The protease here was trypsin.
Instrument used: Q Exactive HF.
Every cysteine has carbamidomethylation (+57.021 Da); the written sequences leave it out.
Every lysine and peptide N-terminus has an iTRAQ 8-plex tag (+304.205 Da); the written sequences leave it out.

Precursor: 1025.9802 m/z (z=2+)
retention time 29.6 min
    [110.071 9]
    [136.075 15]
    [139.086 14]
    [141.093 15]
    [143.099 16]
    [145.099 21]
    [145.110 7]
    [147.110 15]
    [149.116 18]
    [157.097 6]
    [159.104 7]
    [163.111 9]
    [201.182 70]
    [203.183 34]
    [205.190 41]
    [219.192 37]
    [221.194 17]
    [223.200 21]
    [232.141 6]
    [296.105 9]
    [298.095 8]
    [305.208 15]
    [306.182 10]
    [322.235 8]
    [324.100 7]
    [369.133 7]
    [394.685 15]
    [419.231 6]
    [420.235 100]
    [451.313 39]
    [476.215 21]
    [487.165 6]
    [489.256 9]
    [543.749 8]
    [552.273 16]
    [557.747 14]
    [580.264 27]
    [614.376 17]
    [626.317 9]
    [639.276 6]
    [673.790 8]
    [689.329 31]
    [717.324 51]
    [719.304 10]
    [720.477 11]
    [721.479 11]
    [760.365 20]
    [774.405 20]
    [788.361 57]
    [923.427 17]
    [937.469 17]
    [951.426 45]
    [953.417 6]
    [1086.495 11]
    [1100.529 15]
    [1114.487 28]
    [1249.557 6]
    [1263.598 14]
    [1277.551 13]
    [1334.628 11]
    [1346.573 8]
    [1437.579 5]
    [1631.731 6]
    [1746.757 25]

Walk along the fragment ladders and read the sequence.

Precursor: m/z 1025.9802; charge: 2+; neutral mass: 2049.946 Da.

y fragments, read from the C-terminus, starting with one water and one proton (19.018):
y1 451.313: +432.295 = K(+304.21)
y2 614.376: +163.063 = Y
y3 774.405: +160.029 = C(+57.02)
y4 937.469: +163.064 = Y
y5 1100.529: +163.060 = Y
y6 1263.598: +163.069 = Y
y7 1334.628: +71.030 = A
y9 1631.731: +297.103 = possibly C(+57.02) + H
Intact peptide (MH+) less the final y ion: 419.22 = D with the terminal +304.21

b series from the N-terminal end, starting value H+ (1.007):
b1 420.235: +419.228 = D with the terminal +304.21
b2 580.264: +160.029 = C(+57.02)
b3 717.324: +137.060 = H
b4 788.361: +71.037 = A
b5 951.426: +163.065 = Y
b6 1114.487: +163.061 = Y
b7 1277.551: +163.064 = Y
b8 1437.579: +160.028 = C(+57.02)
From the final b ion to the whole peptide (MH+ minus water): 595.36 = possibly K(+304.21) + Y

DCHAYYYCYK is the matched peptide, and its calculated mass is 2049.954 Da.

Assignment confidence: near certain, 99%
Annotation: H immonium at 110.071, Y immonium at 136.075, internal-YC-CO at 296.105, internal-CH at 298.095, internal-YC at 324.100, internal-CHA at 369.133, b1 at 420.235, y1 at 451.313, b5^2 at 476.215, internal-YYC at 487.165, a2 at 552.273, b6^2 at 557.747, b2 at 580.264, y2 at 614.376, b7^2 at 639.276, a3 at 689.329, b3 at 717.324, b8^2 at 719.304, a4 at 760.365, y3 at 774.405, b4 at 788.361, a5 at 923.427, y4 at 937.469, b5 at 951.426, a6 at 1086.495, y5 at 1100.529, b6 at 1114.487, a7 at 1249.557, y6 at 1263.598, b7 at 1277.551, y7 at 1334.628, b8 at 1437.579, y9 at 1631.731